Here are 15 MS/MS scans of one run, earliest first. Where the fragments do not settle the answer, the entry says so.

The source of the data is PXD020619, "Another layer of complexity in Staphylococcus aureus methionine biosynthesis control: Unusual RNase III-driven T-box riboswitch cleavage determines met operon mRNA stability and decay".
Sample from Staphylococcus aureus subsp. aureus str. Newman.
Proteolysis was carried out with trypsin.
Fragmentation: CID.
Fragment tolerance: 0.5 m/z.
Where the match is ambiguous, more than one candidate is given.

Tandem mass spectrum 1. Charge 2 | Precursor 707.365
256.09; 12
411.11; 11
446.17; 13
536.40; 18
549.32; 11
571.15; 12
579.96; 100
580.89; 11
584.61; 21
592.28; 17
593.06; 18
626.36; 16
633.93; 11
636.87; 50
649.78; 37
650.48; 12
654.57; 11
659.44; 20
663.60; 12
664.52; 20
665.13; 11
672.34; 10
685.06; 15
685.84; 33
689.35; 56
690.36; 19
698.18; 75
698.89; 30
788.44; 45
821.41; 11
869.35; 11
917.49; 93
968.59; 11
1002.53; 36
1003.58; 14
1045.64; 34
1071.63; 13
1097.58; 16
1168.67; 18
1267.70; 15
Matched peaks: [(659.44, "y6+"), (788.44, "y7+"), (917.49, "y8+"), (1045.64, "y9+"), (579.96, "y10++"), (636.87, "y11++"), (256.09, "b2+"), (626.36, "b5+"), (869.35, "b7+"), (968.59, "b8+"), (1097.58, "b9+"), (549.32, "b9++"), (1168.67, "b10+"), (1267.70, "b11+"), (698.18, "precursor-H2O++")]
Proposed peptide: [Delta:H(2)C(2)]-DNLKEENVEAVK, favoured, 70%
Neutral mass: 1412.715 Da

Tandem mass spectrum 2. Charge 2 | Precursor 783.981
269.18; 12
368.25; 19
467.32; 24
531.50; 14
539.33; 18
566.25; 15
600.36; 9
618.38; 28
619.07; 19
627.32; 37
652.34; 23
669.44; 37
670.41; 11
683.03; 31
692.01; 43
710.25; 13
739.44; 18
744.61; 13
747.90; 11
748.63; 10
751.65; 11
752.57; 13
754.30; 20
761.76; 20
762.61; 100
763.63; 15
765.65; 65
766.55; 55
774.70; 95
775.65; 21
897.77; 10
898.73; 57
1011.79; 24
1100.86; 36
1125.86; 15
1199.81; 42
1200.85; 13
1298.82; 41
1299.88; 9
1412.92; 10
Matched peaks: [(269.18, "y2+"), (368.25, "y3+"), (467.32, "y4+"), (762.61, "y7+"), (898.73, "y8+"), (1011.79, "y9+"), (1125.86, "y10+"), (627.32, "y11++"), (692.01, "y12++"), (748.63, "y13++"), (669.44, "b6+"), (1100.86, "b10+"), (1199.81, "b11+"), (1298.82, "b12+"), (1412.92, "b13+"), (744.61, "y7-H2O+"), (683.03, "y12-H2O++"), (539.33, "b5-NH3+"), (652.34, "b6-NH3+"), (774.70, "precursor-H2O++"), (670.41, "b6+ isotope"), (763.63, "y7+ isotope"), (1200.85, "b11+ isotope"), (1299.88, "b12+ isotope")]
Proposed peptide: ALEQNLK[Label:13C(6)15N(2)]PVVVVNK[Label:13C(6)15N(2)], secure, 99%
Neutral mass: 1565.947 Da

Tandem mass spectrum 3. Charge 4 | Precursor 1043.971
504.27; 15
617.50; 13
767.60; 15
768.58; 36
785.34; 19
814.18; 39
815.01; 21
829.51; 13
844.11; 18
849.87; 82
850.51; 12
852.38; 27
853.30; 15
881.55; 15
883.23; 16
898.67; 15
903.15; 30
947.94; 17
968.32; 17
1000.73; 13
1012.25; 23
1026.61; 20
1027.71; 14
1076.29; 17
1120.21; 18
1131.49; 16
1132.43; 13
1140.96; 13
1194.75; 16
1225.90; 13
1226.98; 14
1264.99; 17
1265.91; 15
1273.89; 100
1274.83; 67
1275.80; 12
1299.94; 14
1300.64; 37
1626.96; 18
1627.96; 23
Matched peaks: [(768.58, "y13++"), (852.38, "y15++"), (903.15, "y16++"), (1076.29, "y19++"), (1140.96, "y20++"), (1273.89, "y23++"), (849.87, "y23+++"), (1299.94, "y34+++"), (1626.96, "b13+"), (814.18, "b13++"), (947.94, "b16++"), (1131.49, "y20-H2O++"), (1264.99, "y23-H2O++"), (1225.90, "y22++ or b32+++")]
Proposed peptide: FKTTDYEKQEQEVPGLQSEMTPAPDC[Carbamidomethyl]GETSYQGHQ[Deamidated]R, outside chance, 30%; else FKTTDYEKQEQEVPGLQSEMTPAPDC[Carbamidomethyl]GETSYQ[Deamidated]GHQR, outside chance, 25%; else FKTTDYEKQEQEVPGLQSEMTPAPDC[Carbamidomethyl]GETSYQGHQR via the M+1 peak, outside chance, 15%
Neutral mass: 4171.855 Da

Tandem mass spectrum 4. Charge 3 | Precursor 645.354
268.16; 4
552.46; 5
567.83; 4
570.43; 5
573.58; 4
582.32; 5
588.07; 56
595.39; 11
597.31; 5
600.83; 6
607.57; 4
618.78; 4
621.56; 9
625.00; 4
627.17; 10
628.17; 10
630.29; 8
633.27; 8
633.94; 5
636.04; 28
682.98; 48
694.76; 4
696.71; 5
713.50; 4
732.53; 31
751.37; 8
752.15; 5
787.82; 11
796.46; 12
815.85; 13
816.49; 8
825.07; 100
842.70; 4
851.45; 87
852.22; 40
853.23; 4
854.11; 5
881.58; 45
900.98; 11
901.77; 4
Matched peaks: no ion series assigned
Proposed peptide: none found
Neutral mass: 1933.040 Da

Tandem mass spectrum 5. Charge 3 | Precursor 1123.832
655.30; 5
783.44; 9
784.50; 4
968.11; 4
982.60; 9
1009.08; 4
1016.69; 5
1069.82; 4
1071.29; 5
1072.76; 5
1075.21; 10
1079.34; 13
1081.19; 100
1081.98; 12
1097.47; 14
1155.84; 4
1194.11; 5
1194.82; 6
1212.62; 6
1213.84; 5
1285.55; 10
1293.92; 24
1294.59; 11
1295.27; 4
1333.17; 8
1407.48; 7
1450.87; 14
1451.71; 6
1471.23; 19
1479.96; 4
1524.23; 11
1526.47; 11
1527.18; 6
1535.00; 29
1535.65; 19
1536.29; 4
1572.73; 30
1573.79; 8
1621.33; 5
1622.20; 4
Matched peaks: [(982.60, "y8+"), (1097.47, "y9+"), (1212.62, "y10+"), (1155.84, "y18++"), (1293.92, "y21++"), (1450.87, "y24++"), (1524.23, "y25++"), (1016.69, "y25+++"), (1572.73, "y26++"), (1621.33, "y27++"), (1081.19, "y27+++"), (783.44, "b7+"), (1194.82, "b20++"), (1333.17, "b22++"), (1471.23, "b24++"), (1535.00, "b25++"), (1526.47, "b25-H2O++"), (1075.21, "b27+++ or y27-H2O+++"), (1079.34, "b18++ or y9-H2O+"), (784.50, "b7+ isotope")]
Proposed peptide: KPPFPTDGYGYEYN[Deamidated]QRQDDDNYFEQPGK, uncertain, 45%; else KPPFPTDGYGYEYNQ[Deamidated]RQDDDNYFEQPGK, outside chance, 15%; else KPPFPTDGYGYEYNQRQ[Deamidated]DDDNYFEQPGK, outside chance, 15%
Too few site-determining ions to place the modification firmly.
Neutral mass: 3368.474 Da

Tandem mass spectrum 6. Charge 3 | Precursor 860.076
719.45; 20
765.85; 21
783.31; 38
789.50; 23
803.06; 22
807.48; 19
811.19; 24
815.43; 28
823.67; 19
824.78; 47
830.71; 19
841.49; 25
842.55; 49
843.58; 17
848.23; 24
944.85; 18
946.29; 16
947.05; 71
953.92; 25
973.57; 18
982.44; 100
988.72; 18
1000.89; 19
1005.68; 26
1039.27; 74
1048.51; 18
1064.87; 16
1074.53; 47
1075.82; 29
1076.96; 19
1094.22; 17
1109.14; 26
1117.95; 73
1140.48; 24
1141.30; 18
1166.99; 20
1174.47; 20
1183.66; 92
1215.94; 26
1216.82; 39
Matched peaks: [(1048.51, "y9+"), (947.05, "y16++"), (982.44, "y17++"), (1039.27, "y18++"), (1074.53, "y19++"), (1183.66, "y21++"), (765.85, "b14++"), (1166.99, "b21++"), (1216.82, "b22++"), (1117.95, "y20++ or b20++")]
Proposed peptide: VLMSALANAEHN[Deamidated]YDMNTDELVVK, uncertain, 50%; else VLMSALAN[Deamidated]AEHNYDMNTDELVVK, outside chance, 35%
Too few site-determining ions to place the modification firmly.
Neutral mass: 2577.206 Da

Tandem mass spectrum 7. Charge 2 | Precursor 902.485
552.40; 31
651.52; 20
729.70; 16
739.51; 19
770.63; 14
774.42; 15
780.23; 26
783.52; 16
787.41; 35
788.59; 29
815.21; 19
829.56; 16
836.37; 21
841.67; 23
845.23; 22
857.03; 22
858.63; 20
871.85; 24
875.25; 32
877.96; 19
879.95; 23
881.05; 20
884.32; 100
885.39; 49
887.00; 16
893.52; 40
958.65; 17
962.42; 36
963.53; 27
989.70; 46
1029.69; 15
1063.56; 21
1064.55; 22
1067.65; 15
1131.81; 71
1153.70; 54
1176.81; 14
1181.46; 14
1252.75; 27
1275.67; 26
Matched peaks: [(739.51, "y6+"), (1153.70, "y11+"), (1252.75, "y12+"), (552.40, "b5+"), (651.52, "b6+"), (893.52, "precursor-H2O++")]
Proposed peptide: [Delta:H(2)C(2)]-LSVILVGNDGASQSYVR, outside chance, 25%
Neutral mass: 1802.955 Da

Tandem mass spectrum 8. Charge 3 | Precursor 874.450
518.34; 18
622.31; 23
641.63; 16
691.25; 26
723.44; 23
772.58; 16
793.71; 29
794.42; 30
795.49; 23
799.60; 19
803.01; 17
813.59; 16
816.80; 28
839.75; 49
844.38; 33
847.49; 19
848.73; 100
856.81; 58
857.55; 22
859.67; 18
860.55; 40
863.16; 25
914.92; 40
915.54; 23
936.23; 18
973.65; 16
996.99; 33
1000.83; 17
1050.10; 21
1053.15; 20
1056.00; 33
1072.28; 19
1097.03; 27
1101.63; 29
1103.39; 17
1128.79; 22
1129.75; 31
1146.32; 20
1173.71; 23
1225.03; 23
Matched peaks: [(518.34, "y4+"), (794.42, "y6+"), (1128.79, "y9+"), (1000.83, "y17++"), (1050.10, "y18++"), (622.31, "b6+"), (723.44, "b7+"), (641.63, "b12++"), (691.25, "b13++"), (914.92, "b17++"), (1103.39, "b20++")]
Proposed peptide: [Delta:H(2)C(2)]-DGKPVVTPSQDMVLGNYYLTLER, favoured, 80%
Neutral mass: 2620.328 Da

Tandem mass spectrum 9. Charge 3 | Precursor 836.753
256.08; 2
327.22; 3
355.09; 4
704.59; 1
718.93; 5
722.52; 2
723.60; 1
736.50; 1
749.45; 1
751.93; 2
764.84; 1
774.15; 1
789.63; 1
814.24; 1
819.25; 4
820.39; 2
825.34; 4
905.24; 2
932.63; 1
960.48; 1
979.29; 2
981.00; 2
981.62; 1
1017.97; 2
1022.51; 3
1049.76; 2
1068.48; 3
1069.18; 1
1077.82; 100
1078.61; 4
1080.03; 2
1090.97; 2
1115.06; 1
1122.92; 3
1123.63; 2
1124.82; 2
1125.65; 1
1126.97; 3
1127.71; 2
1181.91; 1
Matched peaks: [(819.25, "y7+"), (905.24, "y16++"), (1077.82, "y19++"), (718.93, "y19+++"), (1126.97, "y20++"), (256.08, "b2+"), (355.09, "b3+"), (1068.48, "y19-H2O++"), (327.22, "a3+"), (820.39, "y7+ isotope")]
Proposed peptide: [Delta:H(2)C(2)]-NDVPTFAIC[Carbamidomethyl]HGPQILIDTDDLK, outside chance, 35%
Neutral mass: 2507.237 Da

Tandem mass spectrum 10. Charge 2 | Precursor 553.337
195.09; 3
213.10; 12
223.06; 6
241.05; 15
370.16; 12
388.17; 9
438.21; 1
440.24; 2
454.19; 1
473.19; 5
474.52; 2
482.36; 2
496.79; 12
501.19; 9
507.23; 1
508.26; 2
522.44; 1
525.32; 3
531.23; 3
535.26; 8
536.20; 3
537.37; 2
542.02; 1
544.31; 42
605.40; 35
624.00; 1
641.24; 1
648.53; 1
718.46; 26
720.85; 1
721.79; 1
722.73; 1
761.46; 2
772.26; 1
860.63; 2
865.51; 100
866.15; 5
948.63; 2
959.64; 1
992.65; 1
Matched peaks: no ion series assigned
Proposed peptide: no confident match
Neutral mass: 1104.659 Da

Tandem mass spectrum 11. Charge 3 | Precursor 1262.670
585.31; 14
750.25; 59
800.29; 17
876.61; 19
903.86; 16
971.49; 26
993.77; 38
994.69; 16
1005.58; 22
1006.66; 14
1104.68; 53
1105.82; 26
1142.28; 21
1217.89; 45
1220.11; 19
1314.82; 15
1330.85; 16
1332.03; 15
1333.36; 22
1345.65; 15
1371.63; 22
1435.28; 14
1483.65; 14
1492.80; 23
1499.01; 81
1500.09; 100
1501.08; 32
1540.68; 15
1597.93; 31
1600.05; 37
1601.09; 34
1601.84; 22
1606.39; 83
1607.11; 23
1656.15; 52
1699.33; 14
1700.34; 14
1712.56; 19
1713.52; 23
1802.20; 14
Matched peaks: [(876.61, "y8+"), (1005.58, "y9+"), (1104.68, "y10+"), (1217.89, "y11+"), (1330.85, "y12+"), (1499.01, "y14+"), (750.25, "y14++"), (1600.05, "y15+"), (993.77, "y19++"), (1006.66, "y9+ isotope"), (1105.82, "y10+ isotope"), (1332.03, "y12+ isotope"), (1601.09, "y15+ isotope")]
Proposed peptide: EYAIVNLDQLNK[Label:13C(6)15N(2)]FEDGTEVTPALLVESGVVK[Label:13C(6)15N(2)]NEK[Label:13C(6)15N(2)], probable, 90%
Neutral mass: 3784.988 Da

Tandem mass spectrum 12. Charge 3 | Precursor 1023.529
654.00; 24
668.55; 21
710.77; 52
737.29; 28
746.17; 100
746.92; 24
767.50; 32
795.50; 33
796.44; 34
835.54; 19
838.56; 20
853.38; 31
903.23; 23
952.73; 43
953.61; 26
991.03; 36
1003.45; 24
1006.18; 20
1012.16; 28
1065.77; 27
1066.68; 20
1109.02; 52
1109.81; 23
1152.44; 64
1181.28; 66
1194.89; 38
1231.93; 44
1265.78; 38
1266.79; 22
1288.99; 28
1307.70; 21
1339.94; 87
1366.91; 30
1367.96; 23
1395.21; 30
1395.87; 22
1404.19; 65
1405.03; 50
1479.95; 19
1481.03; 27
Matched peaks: [(668.55, "y5+"), (767.50, "y6+"), (838.56, "y7+"), (952.73, "y8+"), (1065.77, "y9+"), (1194.89, "y10+"), (1265.78, "y11+"), (1366.91, "y12+"), (1479.95, "y13+"), (1109.02, "y20++"), (1152.44, "y21++"), (1288.99, "y24++"), (1404.19, "y26++"), (853.38, "b8+"), (654.00, "b12++"), (710.77, "b13++"), (746.17, "b14++"), (795.50, "b15++"), (835.54, "b8-H2O+"), (737.29, "b14-H2O++"), (953.61, "y8+ isotope"), (1066.68, "y9+ isotope"), (1266.79, "y11+ isotope"), (1367.96, "y12+ isotope")]
Proposed peptide: [Delta:H(2)C(2)]-VHETDTGSPEVQIAVLTAEINAVNEHLR, probable, 85%
Neutral mass: 3067.565 Da

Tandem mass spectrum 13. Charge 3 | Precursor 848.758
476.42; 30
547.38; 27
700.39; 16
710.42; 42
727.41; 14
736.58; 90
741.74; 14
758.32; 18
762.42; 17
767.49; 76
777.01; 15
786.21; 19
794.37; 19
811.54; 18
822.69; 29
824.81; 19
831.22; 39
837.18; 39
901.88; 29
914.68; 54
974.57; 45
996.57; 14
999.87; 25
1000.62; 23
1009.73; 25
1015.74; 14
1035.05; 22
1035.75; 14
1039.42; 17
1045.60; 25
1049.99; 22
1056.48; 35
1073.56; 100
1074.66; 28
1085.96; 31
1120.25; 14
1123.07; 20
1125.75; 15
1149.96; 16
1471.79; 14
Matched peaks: [(476.42, "y4+"), (547.38, "y5+"), (710.42, "y6+"), (767.49, "y7+"), (914.68, "y8+"), (1045.60, "y9+"), (1471.79, "y13+"), (736.58, "y13++"), (786.21, "y14++"), (1009.73, "y18++"), (1123.07, "y20++"), (811.54, "b8+"), (974.57, "b9+"), (1073.56, "b10+"), (999.87, "b18++"), (1035.05, "b19++"), (1085.96, "b20++"), (727.41, "y13-H2O++"), (777.01, "y14-H2O++"), (1000.62, "y18-H2O++"), (794.37, "b8-NH3+"), (1120.25, "b21-H2O++"), (1074.66, "b10+ isotope")]
Proposed peptide: [Carbamidomethyl]-GNAQVVNAYVPLSEMFGYATSLR, uncertain, 40%
Neutral mass: 2543.252 Da

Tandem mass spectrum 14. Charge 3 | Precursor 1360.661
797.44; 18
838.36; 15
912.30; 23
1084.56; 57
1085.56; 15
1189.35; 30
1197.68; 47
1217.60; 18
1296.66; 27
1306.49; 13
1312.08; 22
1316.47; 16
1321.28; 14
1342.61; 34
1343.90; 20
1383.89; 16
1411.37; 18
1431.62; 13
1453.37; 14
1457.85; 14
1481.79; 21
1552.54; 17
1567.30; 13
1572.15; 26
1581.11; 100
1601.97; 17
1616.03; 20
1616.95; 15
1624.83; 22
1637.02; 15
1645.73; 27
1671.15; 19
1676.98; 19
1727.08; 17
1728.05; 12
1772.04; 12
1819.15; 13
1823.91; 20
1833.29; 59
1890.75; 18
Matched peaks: [(797.44, "y6+"), (1084.56, "y9+"), (1197.68, "y10+"), (1296.66, "y11+"), (1624.83, "y15+"), (1772.04, "y16+"), (1189.35, "y21++"), (1411.37, "y25++"), (1581.11, "y28++"), (1645.73, "y29++"), (1727.08, "y30++"), (1833.29, "y32++"), (1890.75, "y33++"), (1823.91, "y32-H2O++"), (912.30, "y24+++ or y7+"), (1085.56, "y9+ isotope")]
Proposed peptide: ISVDPDYEPEISIEDSKNYIFGALSVLGDDYTNMLR via the M+1 peak, uncertain, 55%; else ISVDPDYEPEISIEDSKN[Deamidated]YIFGALSVLGDDYTNMLR, outside chance, 30%
The extra dalton could be deamidation or an isotope peak.
Neutral mass: 4078.961 Da (M+1 peak)

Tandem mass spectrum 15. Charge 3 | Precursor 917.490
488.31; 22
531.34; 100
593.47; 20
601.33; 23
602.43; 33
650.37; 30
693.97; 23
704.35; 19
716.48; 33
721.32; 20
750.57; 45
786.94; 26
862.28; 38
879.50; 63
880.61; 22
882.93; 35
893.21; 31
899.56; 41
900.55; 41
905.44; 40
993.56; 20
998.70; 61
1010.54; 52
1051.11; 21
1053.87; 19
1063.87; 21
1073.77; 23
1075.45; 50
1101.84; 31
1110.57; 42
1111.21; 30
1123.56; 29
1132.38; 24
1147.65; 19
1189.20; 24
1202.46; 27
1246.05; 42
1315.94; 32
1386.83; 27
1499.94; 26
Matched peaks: [(531.34, "y5+"), (602.43, "y6+"), (716.48, "y7+"), (879.50, "y8+"), (1010.54, "y9+"), (1123.56, "y10+"), (1132.38, "y21++"), (1189.20, "y22++"), (488.31, "b4+"), (601.33, "b5+"), (1073.77, "b10+"), (1386.83, "b13+"), (693.97, "b13++"), (1499.94, "b14+"), (750.57, "b14++"), (1110.57, "b20++"), (993.56, "y9-NH3+"), (899.56, "b8-H2O+"), (862.28, "b16-H2O++"), (1101.84, "b20-H2O++"), (1075.45, "b19++ or y20++"), (1246.05, "y23++ or b23++"), (880.61, "y8+ isotope")]
Proposed peptide: [Delta:H(2)C(2)]-SFINLSQTVGELAIQLMYNAPSSIK, probable, 85%
Neutral mass: 2749.448 Da